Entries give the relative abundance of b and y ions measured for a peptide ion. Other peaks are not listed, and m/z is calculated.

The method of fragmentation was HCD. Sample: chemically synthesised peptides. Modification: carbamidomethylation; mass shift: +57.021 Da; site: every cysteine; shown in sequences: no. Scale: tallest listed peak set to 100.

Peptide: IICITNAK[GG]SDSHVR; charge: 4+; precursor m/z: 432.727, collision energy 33
[
1228.603 : 6 [y10],
1127.555 : 4 [y9],
1013.512 : 13 [y8],
942.475 : 19 [y7],
751.362 : 6 [y12++],
700.337 : 100 [y6],
671.347 : 8 [y11++],
614.805 : 30 [y10++],
613.305 : 31 [y5],
564.281 : 13 [y9++],
507.260 : 24 [y8++],
498.278 : 35 [y4],
471.741 : 21 [y7++],
411.246 : 9 [y3],
387.206 : 15 [b3],
350.672 : 14 [y6++],
274.187 : 18 [y2],
249.643 : 14 [y4++],
227.175 : 12 [b2],
206.127 : 6 [y3++],
175.119 : 23 [y1]
]

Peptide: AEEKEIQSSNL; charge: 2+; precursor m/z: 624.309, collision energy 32
[
1116.517 : 15 [b10],
1047.532 : 23 [y9],
1002.474 : 31 [b9],
915.442 : 22 [b8],
828.410 : 82 [b7],
700.351 : 100 [b6],
587.267 : 55 [b5],
548.267 : 11 [y5],
458.225 : 29 [b4],
420.209 : 12 [y4],
414.709 : 18 [b7++],
333.177 : 11 [y3],
330.130 : 24 [b3],
246.145 : 67 [y2],
201.087 : 93 [b2],
132.102 : 21 [y1]
]

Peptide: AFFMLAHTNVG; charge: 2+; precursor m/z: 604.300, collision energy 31
[
1033.492 : 33 [b9],
989.487 : 61 [y9],
919.449 : 8 [b8],
842.419 : 45 [y8],
818.402 : 5 [b7],
711.378 : 47 [y7],
681.343 : 4 [b6],
610.306 : 3 [b5],
598.294 : 27 [y6],
527.257 : 28 [y5],
497.222 : 6 [b4],
390.198 : 6 [y4],
366.181 : 63 [b3],
219.113 : 100 [b2],
175.108 : 21 [y2]
]

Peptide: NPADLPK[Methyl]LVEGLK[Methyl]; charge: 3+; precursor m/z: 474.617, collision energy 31
[
911.592 : 7 [y8],
814.540 : 2 [y7],
672.429 : 13 [y6],
654.400 : 24 [y12++],
605.874 : 58 [y11++],
570.355 : 38 [y10++],
559.345 : 10 [y5],
512.842 : 32 [y9++],
460.277 : 15 [y4],
456.300 : 100 [y8++],
407.773 : 2 [y7++],
331.234 : 16 [y3],
283.140 : 1 [b3],
280.176 : 1 [y5++],
212.103 : 6 [b2],
161.128 : 9 [y1]
]

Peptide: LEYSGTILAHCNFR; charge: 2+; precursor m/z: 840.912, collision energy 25
[
1438.690 : 14 [y12],
1275.626 : 26 [y11],
1188.594 : 29 [y10],
1131.573 : 15 [y9],
1085.563 : 11 [b10],
1030.525 : 38 [y8],
948.504 : 5 [b9],
917.441 : 95 [y7],
877.467 : 14 [b8],
804.357 : 100 [y6],
784.370 : 21 [y13++],
764.383 : 16 [b7],
733.320 : 78 [y5],
719.848 : 96 [y12++],
651.298 : 14 [b6],
638.317 : 38 [y11++],
596.261 : 41 [y4],
594.801 : 12 [y10++],
493.229 : 12 [b4],
436.230 : 4 [y3],
406.197 : 14 [b3],
322.187 : 4 [y2],
243.134 : 56 [b2],
175.119 : 13 [y1]
]

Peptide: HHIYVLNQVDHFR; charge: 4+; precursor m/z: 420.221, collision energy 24
[
1028.527 : 3 [y8],
915.443 : 12 [y7],
877.468 : 2 [b7],
801.400 : 15 [y6],
763.425 : 6 [b6],
673.342 : 32 [y5],
650.341 : 48 [b5],
645.833 : 13 [y10++],
574.273 : 49 [y4],
564.301 : 46 [y9++],
551.273 : 71 [b4],
514.767 : 100 [y8++],
503.267 : 4 [b8++],
459.246 : 22 [y3],
458.225 : 73 [y7++],
439.238 : 11 [b7++],
430.891 : 1 [y10+++],
401.204 : 7 [y6++],
388.209 : 55 [b3],
382.216 : 6 [b6++],
376.537 : 2 [y9+++],
343.514 : 6 [y8+++],
337.174 : 4 [y5++],
335.847 : 1 [b8+++],
325.674 : 12 [b5++],
322.187 : 12 [y2],
287.640 : 3 [y4++],
276.140 : 16 [b4++],
275.125 : 49 [b2],
230.127 : 7 [y3++],
194.608 : 2 [b3++],
175.119 : 9 [y1]
]

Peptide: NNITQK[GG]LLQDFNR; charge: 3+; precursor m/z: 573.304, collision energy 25
[
1147.622 : 5 [y8],
1039.589 : 4 [b8],
926.505 : 13 [b7],
905.484 : 17 [y7],
813.421 : 6 [b6],
802.431 : 7 [y12++],
792.400 : 50 [y6],
745.410 : 52 [y11++],
688.868 : 100 [y10++],
679.316 : 100 [y5],
638.344 : 12 [y9++],
584.328 : 2 [b9++],
574.315 : 15 [y8++],
571.283 : 5 [b5],
551.257 : 47 [y4],
520.298 : 4 [b8++],
463.756 : 6 [b7++],
453.246 : 3 [y7++],
443.225 : 7 [b4],
436.230 : 15 [y3],
407.214 : 3 [b6++],
396.704 : 10 [y6++],
342.177 : 30 [b3],
340.162 : 7 [y5++],
289.162 : 6 [y2],
229.093 : 52 [b2],
175.119 : 3 [y1]
]

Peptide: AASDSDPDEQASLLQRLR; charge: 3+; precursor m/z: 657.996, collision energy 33
[
950.972 : 3 [y17++],
915.453 : 24 [y16++],
871.937 : 9 [y15++],
814.424 : 19 [y14++],
770.908 : 8 [y13++],
713.394 : 100 [y12++],
664.868 : 5 [y11++],
607.354 : 23 [y10++],
542.833 : 4 [y9++],
478.804 : 1 [y8++],
230.114 : 2 [b3],
175.119 : 5 [y1],
143.081 : 12 [b2]
]

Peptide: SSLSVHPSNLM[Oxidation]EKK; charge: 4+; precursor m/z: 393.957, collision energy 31
[
1099.556 : 4 [y9],
962.498 : 100 [y8],
865.445 : 20 [y7],
778.413 : 10 [y6],
699.874 : 3 [y12++],
664.370 : 8 [y5],
643.332 : 72 [y11++],
599.816 : 6 [y10++],
551.286 : 38 [y4],
550.282 : 61 [y9++],
481.752 : 66 [y8++],
474.256 : 16 [b5],
466.919 : 6 [y12+++],
433.226 : 8 [y7++],
429.224 : 16 [y11+++],
404.250 : 13 [y3],
400.213 : 3 [y10+++],
375.187 : 2 [b4],
367.190 : 16 [y9+++],
332.689 : 7 [y5++],
321.504 : 9 [y8+++],
306.161 : 70 [b6++],
276.147 : 10 [y4++],
275.208 : 35 [y2],
175.071 : 49 [b2],
147.113 : 48 [y1]
]

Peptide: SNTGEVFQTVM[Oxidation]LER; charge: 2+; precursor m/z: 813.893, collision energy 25
[
1452.667 : 2 [b13],
1425.704 : 7 [y12],
1324.657 : 23 [y11],
1267.635 : 12 [y10],
1138.593 : 45 [y9],
1063.505 : 1 [b10],
1039.524 : 100 [y8],
964.437 : 4 [b9],
892.456 : 46 [y7],
863.389 : 3 [b8],
764.397 : 36 [y6],
735.331 : 6 [b7],
713.356 : 14 [y12++],
663.349 : 17 [y5],
588.262 : 16 [b6],
564.281 : 19 [y4],
489.194 : 18 [b5],
417.246 : 9 [y3],
360.151 : 3 [b4],
304.162 : 8 [y2],
303.130 : 10 [b3],
202.082 : 13 [b2],
175.119 : 10 [y1]
]

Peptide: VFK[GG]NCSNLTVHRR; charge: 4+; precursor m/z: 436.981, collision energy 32
[
749.886 : 10 [y11++],
668.395 : 2 [y5],
628.817 : 100 [y10++],
589.785 : 2 [b9++],
571.796 : 44 [y9++],
567.347 : 2 [y4],
549.283 : 5 [y12+++],
500.260 : 6 [y11+++],
491.781 : 46 [y8++],
489.282 : 5 [b3],
468.279 : 4 [y3],
448.265 : 42 [y7++],
391.243 : 22 [y6++],
334.701 : 17 [y5++],
331.220 : 2 [y2],
302.166 : 2 [b4++],
284.177 : 4 [y4++],
247.144 : 8 [b2],
234.643 : 4 [y3++],
175.119 : 19 [y1]
]